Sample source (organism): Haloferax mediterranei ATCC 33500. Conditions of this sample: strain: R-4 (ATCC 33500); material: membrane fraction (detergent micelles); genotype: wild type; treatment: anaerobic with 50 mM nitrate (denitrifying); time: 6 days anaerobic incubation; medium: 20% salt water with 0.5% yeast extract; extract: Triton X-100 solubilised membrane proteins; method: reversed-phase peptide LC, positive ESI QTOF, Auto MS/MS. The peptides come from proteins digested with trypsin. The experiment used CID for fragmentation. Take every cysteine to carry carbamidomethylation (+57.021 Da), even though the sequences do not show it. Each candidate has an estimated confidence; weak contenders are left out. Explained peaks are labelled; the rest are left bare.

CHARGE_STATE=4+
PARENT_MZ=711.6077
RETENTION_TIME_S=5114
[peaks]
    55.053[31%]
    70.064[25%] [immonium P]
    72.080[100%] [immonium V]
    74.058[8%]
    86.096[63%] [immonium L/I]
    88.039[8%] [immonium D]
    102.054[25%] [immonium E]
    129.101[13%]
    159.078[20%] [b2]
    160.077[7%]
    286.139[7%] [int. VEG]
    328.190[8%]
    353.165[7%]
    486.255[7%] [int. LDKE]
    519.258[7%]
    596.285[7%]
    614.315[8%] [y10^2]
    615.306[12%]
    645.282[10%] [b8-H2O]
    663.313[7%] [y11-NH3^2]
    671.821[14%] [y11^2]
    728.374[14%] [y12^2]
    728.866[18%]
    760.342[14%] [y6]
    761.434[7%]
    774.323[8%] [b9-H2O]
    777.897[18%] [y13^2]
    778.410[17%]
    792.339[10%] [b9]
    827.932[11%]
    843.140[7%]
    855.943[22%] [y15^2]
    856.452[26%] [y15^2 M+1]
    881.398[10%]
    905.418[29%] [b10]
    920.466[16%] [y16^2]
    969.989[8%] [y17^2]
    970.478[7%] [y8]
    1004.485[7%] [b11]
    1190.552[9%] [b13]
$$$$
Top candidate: TGASSSATELVEGVVLDKEPINENMPR
Confidence in the match: 0.90
Mods: none
Error: -0.1 ppm
Bonds covered: 12 of 26
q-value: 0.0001
Observed mass: 2842.402 Da